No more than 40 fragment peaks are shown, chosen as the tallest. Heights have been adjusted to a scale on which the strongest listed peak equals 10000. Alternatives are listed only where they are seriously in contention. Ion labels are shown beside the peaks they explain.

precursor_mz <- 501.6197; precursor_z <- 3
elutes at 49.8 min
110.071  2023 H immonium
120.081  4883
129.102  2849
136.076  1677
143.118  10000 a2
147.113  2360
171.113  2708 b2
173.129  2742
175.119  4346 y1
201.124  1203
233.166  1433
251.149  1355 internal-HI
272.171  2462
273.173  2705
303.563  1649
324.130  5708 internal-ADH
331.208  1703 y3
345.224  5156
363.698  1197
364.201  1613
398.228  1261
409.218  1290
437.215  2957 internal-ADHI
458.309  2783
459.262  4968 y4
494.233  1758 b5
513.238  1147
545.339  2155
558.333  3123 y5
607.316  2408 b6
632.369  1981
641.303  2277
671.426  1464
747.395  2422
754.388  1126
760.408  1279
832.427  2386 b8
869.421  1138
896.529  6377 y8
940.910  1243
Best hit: AVADHIPQLVQGVR, almost certain
Mods: none | Calculated monoisotopic mass: 1501.8365 Da | Precursor mass error: +0.5 ppm | Intensity explained: 49% | Backbone bonds with an ion: 8 of 13 | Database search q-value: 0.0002 | Protein: Talin 2 (TLN2, F1MQI1) | Protein positions: 960-973 | Species: Bos taurus | Observed mass: 1501.837 Da | Order taken from the database: A1-V2, A3-H5, P7-Q8, G12-V13
Apparently also in the isolation window: FLHQDIDSSLGIR, charge 3, m/z 500.93; its peaks: y3 345.224, y4 458.309, y5 545.339, y6 632.369, b5 641.303, y7 747.395, b6 754.388

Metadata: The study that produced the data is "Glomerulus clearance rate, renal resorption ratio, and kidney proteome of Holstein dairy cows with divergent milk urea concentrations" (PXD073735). The sample was prepared from Bos taurus. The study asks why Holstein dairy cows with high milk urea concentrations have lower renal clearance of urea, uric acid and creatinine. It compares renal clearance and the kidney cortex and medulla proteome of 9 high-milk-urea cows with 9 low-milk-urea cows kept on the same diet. Sample details: strain: German Holstein; material: kidney cortex and medulla; medium: total mixed ration, 15% crude protein. Proteolysis: trypsin. The peptides were measured on Q Exactive HF.